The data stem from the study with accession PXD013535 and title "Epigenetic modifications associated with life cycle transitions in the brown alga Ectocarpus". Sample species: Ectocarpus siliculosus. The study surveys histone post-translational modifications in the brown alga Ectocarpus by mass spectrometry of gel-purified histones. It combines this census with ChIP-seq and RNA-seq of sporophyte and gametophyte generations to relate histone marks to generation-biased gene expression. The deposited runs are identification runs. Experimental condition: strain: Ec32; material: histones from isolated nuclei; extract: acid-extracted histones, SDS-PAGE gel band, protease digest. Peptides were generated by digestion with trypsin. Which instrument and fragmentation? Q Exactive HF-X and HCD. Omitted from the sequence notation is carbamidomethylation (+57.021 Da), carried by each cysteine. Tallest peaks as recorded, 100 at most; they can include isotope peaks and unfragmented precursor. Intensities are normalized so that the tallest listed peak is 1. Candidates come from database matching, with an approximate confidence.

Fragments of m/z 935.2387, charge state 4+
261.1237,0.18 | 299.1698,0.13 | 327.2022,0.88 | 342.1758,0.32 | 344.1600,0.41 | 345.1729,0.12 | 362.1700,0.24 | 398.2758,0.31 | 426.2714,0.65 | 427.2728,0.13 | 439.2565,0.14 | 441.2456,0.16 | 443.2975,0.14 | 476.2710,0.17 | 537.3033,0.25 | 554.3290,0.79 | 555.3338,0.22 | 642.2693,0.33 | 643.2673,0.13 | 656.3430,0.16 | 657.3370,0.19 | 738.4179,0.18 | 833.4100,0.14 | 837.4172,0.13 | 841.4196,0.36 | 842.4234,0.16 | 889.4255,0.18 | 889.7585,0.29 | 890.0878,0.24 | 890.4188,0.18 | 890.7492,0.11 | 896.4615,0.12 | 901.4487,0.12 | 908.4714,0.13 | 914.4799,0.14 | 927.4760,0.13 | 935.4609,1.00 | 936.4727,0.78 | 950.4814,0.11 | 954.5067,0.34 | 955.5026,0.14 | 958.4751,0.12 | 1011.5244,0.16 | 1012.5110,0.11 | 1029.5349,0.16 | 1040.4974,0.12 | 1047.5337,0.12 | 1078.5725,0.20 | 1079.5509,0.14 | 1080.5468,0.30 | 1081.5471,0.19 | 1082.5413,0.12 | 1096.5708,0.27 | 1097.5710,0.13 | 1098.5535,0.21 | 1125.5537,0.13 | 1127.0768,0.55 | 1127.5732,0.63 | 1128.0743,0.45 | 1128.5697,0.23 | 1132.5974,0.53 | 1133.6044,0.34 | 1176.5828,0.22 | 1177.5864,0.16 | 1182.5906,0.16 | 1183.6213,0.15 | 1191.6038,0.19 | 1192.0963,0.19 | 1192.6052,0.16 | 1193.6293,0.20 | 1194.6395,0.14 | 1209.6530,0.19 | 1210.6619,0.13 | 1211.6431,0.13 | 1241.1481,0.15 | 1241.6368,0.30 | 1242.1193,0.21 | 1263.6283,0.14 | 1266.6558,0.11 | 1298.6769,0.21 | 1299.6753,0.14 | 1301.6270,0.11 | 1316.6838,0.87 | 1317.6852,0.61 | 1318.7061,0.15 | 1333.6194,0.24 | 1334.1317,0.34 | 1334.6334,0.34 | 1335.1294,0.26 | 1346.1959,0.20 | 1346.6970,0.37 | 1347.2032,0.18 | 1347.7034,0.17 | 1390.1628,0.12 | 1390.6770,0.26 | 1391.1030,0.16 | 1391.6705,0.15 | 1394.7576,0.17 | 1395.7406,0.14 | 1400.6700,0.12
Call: YAALSQAAGLTPIVEPEILIEGTHSPELFAEVSER
Match probability: 90%
Competing matches: nothing close
Modifications: none
Precursor error: +1.5 ppm
Explained intensity: 21%
Protein: fructose-bisphosphate aldolase (FBA1, D7G0N7)
Annotation: 837.4172 [y7+]; 950.4814 [y8+]; 1079.5509 [y9+]; 1176.5828 [y10+]; 1263.6283 [y11+]; 1400.6700 [y12+]; 1127.0768 [y20++]; 1191.6038 [y21++]; 1241.1481 [y22++]; 1346.1959 [y24++]; 833.4100 [b9+]; 1047.5337 [b11+]; 1182.5906 [y21-H2O++]; 1029.5349 [b11-H2O+]; 1127.5732 [y20++ isotope]; 1128.0743 [y20++ 2nd isotope]; 1128.5697 [y20++ 3rd isotope]; 1177.5864 [y10+ isotope]; 1192.0963 [y21++ isotope]; 1192.6052 [y21++ 2nd isotope]; 1346.6970 [y24++ isotope]; 1347.2032 [y24++ 2nd isotope]; 1347.7034 [y24++ 3rd isotope]